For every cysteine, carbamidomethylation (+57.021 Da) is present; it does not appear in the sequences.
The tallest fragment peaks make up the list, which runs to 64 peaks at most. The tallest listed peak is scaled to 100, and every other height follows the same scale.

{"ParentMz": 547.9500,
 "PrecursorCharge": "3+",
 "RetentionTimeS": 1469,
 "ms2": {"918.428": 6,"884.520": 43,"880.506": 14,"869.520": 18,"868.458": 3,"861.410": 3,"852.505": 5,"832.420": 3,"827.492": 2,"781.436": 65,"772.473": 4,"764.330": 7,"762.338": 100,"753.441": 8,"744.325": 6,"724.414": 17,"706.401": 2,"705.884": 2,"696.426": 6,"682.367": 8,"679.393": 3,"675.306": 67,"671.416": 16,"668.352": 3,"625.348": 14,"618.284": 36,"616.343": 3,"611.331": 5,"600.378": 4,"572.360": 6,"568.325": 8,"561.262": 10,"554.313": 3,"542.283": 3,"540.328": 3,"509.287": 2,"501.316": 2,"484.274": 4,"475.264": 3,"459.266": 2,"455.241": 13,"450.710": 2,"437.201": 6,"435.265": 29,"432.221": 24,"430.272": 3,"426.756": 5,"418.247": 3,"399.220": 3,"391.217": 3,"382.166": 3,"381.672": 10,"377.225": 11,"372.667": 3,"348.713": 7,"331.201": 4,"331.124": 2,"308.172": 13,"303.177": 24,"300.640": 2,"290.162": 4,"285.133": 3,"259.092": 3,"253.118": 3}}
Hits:
#1 GIHFLGVGVSGGEEGAR (prob. 99%)
Formula: C71H112N22O23; Monoisotopic mass: 1640.8271 Da; Mass error: +0.7 ppm; Share of listed intensity explained: 68%; Organism: Myxococcus xanthus; Neutral mass: 1640.828 Da
Fragment assignments: 762.34 [y8] | 675.31 [y7] | 781.44 [b8] | 618.28 [y6] | 432.22 [y4] | 303.18 [y3] | 724.41 [b7] | 880.51 [b9] | 625.35 [b6] | 455.24 [b4] | 308.17 [b3] | 561.26 [y5] | 381.67 [y8 2+] | 568.33 [b5] | 753.44 [a8] | 918.43 [y10] | 744.33 [y8-H2O] | 852.51 [a9] | 290.16 [b3-H2O] | 484.27 [b10 2+] | 372.67 [y8-H2O 2+] | 475.26 [b10-H2O 2+] | 259.09 [internal EE] | 861.41 [y9] | 285.13 [internal HF] | 540.33 [a5] | 706.40 [b7-H2O] | 450.71 [y10-H2O 2+] | 300.64 [y6-H2O 2+] | 331.12 [internal SGGE]

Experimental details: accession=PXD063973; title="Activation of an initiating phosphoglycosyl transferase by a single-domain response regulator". Organism: Myxococcus xanthus DK 1622. Recorded for this sample: strain: DK1622 background; material: cells. Peptides were generated by digestion with trypsin. The mass spectrometer used was Orbitrap Exploris 480, with HCD as the fragmentation method.